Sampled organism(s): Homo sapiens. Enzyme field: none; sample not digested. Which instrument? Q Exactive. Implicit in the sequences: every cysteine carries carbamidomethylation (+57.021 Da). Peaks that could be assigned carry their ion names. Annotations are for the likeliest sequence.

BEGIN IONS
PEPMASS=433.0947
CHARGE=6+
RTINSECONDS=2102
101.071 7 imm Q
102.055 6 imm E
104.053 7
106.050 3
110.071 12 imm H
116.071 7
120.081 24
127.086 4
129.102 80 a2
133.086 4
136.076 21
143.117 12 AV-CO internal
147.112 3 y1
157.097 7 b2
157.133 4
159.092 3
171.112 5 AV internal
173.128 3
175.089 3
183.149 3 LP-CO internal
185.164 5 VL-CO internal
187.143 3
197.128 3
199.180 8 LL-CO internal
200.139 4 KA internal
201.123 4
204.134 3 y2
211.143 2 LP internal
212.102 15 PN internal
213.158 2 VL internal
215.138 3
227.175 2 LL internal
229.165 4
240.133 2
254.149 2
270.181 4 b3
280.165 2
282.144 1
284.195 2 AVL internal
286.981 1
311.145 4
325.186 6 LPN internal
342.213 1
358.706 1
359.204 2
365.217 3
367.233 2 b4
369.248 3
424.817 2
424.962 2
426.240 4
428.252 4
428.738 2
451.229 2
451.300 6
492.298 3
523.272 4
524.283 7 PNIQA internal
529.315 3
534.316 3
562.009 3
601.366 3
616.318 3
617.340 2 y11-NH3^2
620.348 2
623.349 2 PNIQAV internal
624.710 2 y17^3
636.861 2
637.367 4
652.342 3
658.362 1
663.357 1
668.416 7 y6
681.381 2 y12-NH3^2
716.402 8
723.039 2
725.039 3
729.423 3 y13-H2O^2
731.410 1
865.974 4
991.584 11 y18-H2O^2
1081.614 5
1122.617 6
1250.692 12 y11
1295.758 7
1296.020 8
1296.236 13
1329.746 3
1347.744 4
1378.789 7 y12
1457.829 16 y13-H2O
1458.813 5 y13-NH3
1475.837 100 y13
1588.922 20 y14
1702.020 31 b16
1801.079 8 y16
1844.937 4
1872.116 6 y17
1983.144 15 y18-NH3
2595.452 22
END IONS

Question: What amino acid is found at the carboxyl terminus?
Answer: It is lysine (K).

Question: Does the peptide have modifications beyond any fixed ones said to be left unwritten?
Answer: No reportable modification.

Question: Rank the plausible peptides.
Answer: GVLPNIQAVLLPKKTESHHKAKGK (firm)

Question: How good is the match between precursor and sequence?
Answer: The mass error is +0.7 ppm, as the calculated m/z is 433.0944.